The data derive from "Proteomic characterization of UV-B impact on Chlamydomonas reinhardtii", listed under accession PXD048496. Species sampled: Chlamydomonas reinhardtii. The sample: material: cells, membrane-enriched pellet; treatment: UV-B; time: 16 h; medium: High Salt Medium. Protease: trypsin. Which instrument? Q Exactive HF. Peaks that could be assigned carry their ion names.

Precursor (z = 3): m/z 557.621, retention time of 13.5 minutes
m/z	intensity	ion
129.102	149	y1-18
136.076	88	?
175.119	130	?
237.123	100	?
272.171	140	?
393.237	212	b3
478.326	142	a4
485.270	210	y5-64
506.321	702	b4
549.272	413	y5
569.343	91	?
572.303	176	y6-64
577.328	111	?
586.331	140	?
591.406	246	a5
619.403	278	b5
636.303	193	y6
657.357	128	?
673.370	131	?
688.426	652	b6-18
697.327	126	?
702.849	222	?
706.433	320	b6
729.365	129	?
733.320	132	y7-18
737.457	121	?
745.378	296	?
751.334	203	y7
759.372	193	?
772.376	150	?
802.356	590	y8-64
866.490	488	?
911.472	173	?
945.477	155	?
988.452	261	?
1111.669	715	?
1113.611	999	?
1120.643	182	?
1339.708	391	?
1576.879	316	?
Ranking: {"RHVLISVDDSPASM(+15.99)K": "99%"}
Modified residues: oxidation on M14 | Explained intensity: 44% | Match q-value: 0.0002 | Protein's organism: Chlamydomonas reinhardtii | Residues the ladder does not order: R1-V3, V7-D8, P11-K15